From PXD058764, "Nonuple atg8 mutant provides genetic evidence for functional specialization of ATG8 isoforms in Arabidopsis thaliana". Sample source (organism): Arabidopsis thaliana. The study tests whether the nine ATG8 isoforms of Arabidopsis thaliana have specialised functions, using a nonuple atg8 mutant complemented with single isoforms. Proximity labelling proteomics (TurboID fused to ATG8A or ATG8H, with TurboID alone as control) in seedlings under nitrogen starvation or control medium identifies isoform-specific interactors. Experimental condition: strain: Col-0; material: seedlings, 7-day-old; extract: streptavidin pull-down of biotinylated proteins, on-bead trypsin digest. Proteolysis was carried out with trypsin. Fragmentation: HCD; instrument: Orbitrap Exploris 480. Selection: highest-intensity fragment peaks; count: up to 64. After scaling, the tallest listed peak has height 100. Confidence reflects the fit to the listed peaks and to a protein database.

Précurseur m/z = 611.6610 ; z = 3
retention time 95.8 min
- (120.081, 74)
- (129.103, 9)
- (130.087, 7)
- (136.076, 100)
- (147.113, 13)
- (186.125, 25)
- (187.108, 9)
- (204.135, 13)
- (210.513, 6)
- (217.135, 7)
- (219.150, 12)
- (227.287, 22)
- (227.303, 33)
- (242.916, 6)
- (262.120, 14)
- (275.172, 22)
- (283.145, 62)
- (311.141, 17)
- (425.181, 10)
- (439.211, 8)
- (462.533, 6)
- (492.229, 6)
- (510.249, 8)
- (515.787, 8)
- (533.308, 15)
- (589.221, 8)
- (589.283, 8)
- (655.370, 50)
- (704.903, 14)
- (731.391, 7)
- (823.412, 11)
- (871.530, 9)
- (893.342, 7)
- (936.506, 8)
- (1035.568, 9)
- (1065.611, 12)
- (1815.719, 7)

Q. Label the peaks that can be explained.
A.
  147.113 y1 +K
  204.135 y2 +G
  275.172 y3 +A
  871.530 y9
  1065.611 y11 +GH
  533.308 y11++
  655.370 y13++ +PF
  704.903 y14++ +V
  311.141 b2 +YF
  425.181 b3 +N
  129.103 y1-H2O
  130.087 y1-NH3
  186.125 y2-H2O
  187.108 y2-NH3
  283.145 a2
  262.120 internal FN
  439.211 internal PFGH
  510.249 internal PFGHA
  120.081 F immonium
  136.076 Y immonium

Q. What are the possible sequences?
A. YFNVPFGHAAIELVAGK - very strong, 99%

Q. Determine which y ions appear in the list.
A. y1, y2, y3, y9, y11, y13 and y14.

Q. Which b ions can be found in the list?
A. b2 and b3.